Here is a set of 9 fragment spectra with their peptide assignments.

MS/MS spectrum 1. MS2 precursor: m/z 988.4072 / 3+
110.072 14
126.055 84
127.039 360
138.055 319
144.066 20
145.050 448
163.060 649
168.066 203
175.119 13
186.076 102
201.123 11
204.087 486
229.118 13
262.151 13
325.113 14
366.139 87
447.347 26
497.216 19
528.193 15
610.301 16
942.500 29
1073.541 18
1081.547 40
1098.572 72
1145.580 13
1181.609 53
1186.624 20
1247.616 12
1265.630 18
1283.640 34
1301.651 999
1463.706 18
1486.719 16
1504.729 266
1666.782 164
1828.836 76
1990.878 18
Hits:
- DLMHLN[Glycan:HexNAc2Hex9]LSR (confidence 90%)
Calculated monoisotopic mass: 2962.1993 Da | Precursor error: +0.2 ppm | Share of listed intensity explained: 61% | Bonds covered: 5 of 8 | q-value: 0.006 | Neutral mass: 2962.200 Da
Labelled peaks:
y1 175.12
y2 262.15
b2 229.12
b4 497.22
b5 610.30
a2 201.12
HexNAc fragment 138.06
HexNAc fragment 144.07
HexNAc-2H2O 168.07
HexNAc-H2O 186.08
HexNAc 204.09
HexHexNAc 366.14
Hex2HexNAc 528.19
Y0 1098.57
Y1 1301.65
Y2 1504.73
Y3 1666.78
Y4 1828.84
Y5 1990.88
immonium H 110.07

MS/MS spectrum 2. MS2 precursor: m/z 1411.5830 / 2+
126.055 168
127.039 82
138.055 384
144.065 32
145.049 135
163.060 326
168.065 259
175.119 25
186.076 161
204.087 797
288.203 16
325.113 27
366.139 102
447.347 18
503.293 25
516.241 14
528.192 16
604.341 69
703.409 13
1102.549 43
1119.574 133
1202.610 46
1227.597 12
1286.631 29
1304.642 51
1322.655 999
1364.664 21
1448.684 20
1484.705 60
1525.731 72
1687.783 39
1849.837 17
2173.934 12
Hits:
- SSQN[Glycan:HexNAc2Hex8]VTSQLR (confidence 90%)
Calculated monoisotopic mass: 2821.1493 Da | Precursor error: +0.7 ppm | Share of listed intensity explained: 75% | Bonds covered: 5 of 9 | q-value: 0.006 | Source protein: GPI transamidase component PIG-T (LOC126911522, A0A2H1VA38) | Protein's organism: Spodoptera frugiperda | Neutral mass: 2821.151 Da
Labelled peaks:
y1 175.12
y2 288.20
y4 503.29
y5 604.34
y6 703.41
b5 516.24
HexNAc fragment 138.06
HexNAc fragment 144.07
HexNAc-2H2O 168.07
HexNAc-H2O 186.08
HexNAc 204.09
HexHexNAc 366.14
Hex2HexNAc 528.19
Y0 1119.57
Y1 1322.66
Y2 1525.73
Y3 1687.78
Y4 1849.84

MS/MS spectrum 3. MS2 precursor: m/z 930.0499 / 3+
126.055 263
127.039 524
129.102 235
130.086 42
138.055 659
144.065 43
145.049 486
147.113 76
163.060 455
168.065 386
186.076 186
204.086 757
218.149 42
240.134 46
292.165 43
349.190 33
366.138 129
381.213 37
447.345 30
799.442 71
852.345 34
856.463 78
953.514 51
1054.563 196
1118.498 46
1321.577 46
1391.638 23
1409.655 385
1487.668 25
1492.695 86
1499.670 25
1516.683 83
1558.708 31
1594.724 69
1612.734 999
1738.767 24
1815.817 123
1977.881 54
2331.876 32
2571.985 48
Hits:
- YKEEN[Glycan:HexNAc2Hex6]TTYSFK (confidence 90%)
Calculated monoisotopic mass: 2787.1268 Da | Precursor error: +0.4 ppm | Share of listed intensity explained: 60% | Bonds covered: 3 of 10 | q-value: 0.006 | Source protein: procollagen-proline 4-dioxygenase (LOC118282117, A0A2H1V446) | Protein's organism: Spodoptera frugiperda | Neutral mass: 2787.128 Da
Labelled peaks:
y1 147.11
y3 381.21
y9 1118.50
b2 292.17
y1-H2O 129.10
y1-NH3 130.09
HexNAc fragment 138.06
HexNAc fragment 144.07
HexNAc-2H2O 168.07
HexNAc-H2O 186.08
HexNAc 204.09
HexHexNAc 366.14
Y0 1409.66
Y1 1612.73
Y2 1815.82
Y3 1977.88

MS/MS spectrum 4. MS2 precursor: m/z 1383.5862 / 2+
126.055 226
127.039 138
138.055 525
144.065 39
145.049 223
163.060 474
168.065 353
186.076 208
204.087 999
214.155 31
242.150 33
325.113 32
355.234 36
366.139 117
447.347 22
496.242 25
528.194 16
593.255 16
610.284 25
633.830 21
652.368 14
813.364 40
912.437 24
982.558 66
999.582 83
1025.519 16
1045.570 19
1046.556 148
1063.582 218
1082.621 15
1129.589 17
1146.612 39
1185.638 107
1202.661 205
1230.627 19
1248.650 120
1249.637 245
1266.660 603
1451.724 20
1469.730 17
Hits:
- QLLVN[Glycan:HexNAc2Hex8]TTM[Oxidation]K (confidence 90%)
Calculated monoisotopic mass: 2765.1557 Da | Precursor error: +0.8 ppm | Share of listed intensity explained: 59% | Bonds covered: 4 of 8 | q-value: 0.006 | Neutral mass: 2765.158 Da
Labelled peaks:
y4 496.24
y5 610.28
b2 242.15
b3 355.23
y5-NH3 593.26
b6-NH3 652.37
a2 214.16
HexNAc fragment 138.06
HexNAc fragment 144.07
HexNAc-2H2O 168.07
HexNAc-H2O 186.08
HexNAc 204.09
HexHexNAc 366.14
Hex2HexNAc 528.19
Y1^2+ 633.83
Y0 1063.58
Y1 1266.66
Y2 1469.73

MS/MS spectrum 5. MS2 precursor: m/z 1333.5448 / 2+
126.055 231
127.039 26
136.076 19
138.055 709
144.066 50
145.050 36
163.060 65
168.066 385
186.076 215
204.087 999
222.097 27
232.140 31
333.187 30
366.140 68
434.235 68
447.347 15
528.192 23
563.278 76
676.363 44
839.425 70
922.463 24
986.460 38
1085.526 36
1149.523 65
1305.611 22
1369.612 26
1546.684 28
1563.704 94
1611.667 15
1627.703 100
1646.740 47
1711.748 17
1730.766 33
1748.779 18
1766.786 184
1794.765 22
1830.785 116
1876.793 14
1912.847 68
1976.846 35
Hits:
- N[Glycan:HexNAc2Hex3Fuc1]GSGYYM[Oxidation]YIETTGR (confidence 90%)
Calculated monoisotopic mass: 2665.0735 Da | Precursor error: +0.6 ppm | Share of listed intensity explained: 78% | Bonds covered: 9 of 13 | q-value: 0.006 | Neutral mass: 2665.075 Da
Labelled peaks:
y2 232.14
y3 333.19
y4 434.24
y5 563.28
y6 676.36
y7 839.43
y8 986.46
y9 1149.52
y11 1369.61
y8-CH4SO 922.46
y9-CH4SO 1085.53
y11-CH4SO 1305.61
HexNAc fragment 138.06
HexNAc fragment 144.07
HexNAc-2H2O 168.07
HexNAc-H2O 186.08
HexNAc 204.09
HexHexNAc 366.14
Hex2HexNAc 528.19
Y0 1627.70
Y1 1830.79
Y1+Fuc 1976.85
immonium Y 136.08

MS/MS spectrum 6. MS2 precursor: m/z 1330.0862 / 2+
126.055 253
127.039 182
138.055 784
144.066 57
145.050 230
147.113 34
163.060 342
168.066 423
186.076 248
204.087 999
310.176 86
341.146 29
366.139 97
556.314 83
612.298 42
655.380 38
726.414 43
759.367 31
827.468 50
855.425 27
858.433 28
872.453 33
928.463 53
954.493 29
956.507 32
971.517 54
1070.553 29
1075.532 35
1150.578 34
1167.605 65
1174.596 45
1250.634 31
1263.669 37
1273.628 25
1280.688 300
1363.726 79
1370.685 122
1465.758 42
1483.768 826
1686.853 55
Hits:
- IPN[Glycan:HexNAc2Hex6]ETAVFVYK (confidence 90%)
Calculated monoisotopic mass: 2658.1569 Da | Precursor error: +0.3 ppm | Share of listed intensity explained: 75% | Bonds covered: 10 of 10 | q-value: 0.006 | Neutral mass: 2658.158 Da
Labelled peaks:
y1 147.11
y2 310.18
y4 556.31
y5 655.38
y6 726.41
y7 827.47
y8 956.51
y9 1070.55
y10 1167.61
b8 872.45
b9 971.52
y10-NH3 1150.58
b8-NH3 855.43
b9-NH3 954.49
HexNAc fragment 138.06
HexNAc fragment 144.07
HexNAc-2H2O 168.07
HexNAc-H2O 186.08
HexNAc 204.09
HexHexNAc 366.14
Y0 1280.69
Y1 1483.77
Y2 1686.85
int. PNE 341.15
int. PNETAV 612.30

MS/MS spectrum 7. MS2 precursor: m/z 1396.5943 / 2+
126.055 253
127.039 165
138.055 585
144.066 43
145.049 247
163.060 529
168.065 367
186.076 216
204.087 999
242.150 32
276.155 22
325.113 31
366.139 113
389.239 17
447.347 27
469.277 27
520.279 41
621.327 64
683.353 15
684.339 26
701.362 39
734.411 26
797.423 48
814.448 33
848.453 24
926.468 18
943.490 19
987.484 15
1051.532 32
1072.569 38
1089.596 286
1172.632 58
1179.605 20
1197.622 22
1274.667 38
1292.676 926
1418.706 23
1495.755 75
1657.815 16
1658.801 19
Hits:
- IQN[Glycan:HexNAc2Hex8]LTMIEK (confidence 90%)
Calculated monoisotopic mass: 2791.1713 Da | Precursor error: +1.0 ppm | Share of listed intensity explained: 73% | Bonds covered: 7 of 8 | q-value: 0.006 | Neutral mass: 2791.174 Da
Labelled peaks:
y2 276.16
y3 389.24
y4 520.28
y5 621.33
y6 734.41
y7 848.45
b2 242.15
b4 469.28
b6 701.36
b7 814.45
b8 943.49
b6-H2O 683.35
b6-NH3 684.34
b7-NH3 797.42
b8-NH3 926.47
HexNAc fragment 138.06
HexNAc fragment 144.07
HexNAc-2H2O 168.07
HexNAc-H2O 186.08
HexNAc 204.09
HexHexNAc 366.14
Y0 1089.60
Y1 1292.68
Y2 1495.76
Y3 1657.82

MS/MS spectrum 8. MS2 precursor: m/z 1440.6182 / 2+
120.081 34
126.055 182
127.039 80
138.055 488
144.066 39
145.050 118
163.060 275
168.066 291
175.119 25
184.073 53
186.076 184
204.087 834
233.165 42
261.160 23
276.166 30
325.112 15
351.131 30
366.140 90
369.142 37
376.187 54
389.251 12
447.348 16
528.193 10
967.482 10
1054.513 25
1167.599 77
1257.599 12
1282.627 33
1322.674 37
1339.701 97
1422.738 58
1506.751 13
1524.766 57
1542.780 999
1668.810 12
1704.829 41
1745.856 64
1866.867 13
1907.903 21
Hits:
- FLDLSNFN[Glycan:HexNAc2Hex7]ITR (confidence 90%)
Calculated monoisotopic mass: 2879.2217 Da | Precursor error: +0.0 ppm | Share of listed intensity explained: 74% | Bonds covered: 5 of 10 | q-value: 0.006 | Neutral mass: 2879.222 Da
Labelled peaks:
y1 175.12
y2 276.17
y3 389.25
b2 261.16
b3 376.19
a2 233.17
HexNAc fragment 138.06
HexNAc fragment 144.07
HexNAc-2H2O 168.07
HexNAc-H2O 186.08
HexNAc 204.09
HexHexNAc 366.14
Hex2HexNAc 528.19
Y0 1339.70
Y1 1542.78
Y2 1745.86
Y3 1907.90
immonium F 120.08

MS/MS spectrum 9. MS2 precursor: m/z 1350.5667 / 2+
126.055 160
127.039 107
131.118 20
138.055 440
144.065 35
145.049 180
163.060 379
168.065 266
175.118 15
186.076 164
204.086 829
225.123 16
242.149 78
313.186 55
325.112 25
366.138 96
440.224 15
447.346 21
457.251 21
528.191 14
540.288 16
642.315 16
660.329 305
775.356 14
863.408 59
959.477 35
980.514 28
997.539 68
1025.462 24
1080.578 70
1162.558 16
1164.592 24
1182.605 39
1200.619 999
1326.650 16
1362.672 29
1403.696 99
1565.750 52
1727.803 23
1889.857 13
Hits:
- LQALDPAN[Glycan:HexNAc2Hex8]R (confidence 90%)
Calculated monoisotopic mass: 2699.1166 Da | Precursor error: +0.8 ppm | Share of listed intensity explained: 68% | Bonds covered: 4 of 8 | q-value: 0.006 | Neutral mass: 2699.119 Da
Labelled peaks:
y1 175.12
y4 457.25
b2 242.15
b3 313.19
y4-NH3 440.22
b2-NH3 225.12
HexNAc fragment 138.06
HexNAc fragment 144.07
HexNAc-2H2O 168.07
HexNAc-H2O 186.08
HexNAc 204.09
HexHexNAc 366.14
Hex2HexNAc 528.19
Y0 997.54
Y1 1200.62
Y2 1403.70
Y3 1565.75
Y4 1727.80
Y5 1889.86

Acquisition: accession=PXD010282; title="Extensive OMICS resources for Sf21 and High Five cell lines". Species in the dataset: Spodoptera frugiperda and Trichoplusia ni. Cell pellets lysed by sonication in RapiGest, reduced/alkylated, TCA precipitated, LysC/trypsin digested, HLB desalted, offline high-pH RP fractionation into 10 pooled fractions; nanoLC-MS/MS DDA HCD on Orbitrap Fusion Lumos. Protein cleavage by trypsin. Peaks come from MaxQuant's processed lists, in which most multiply charged fragments are given as 1+.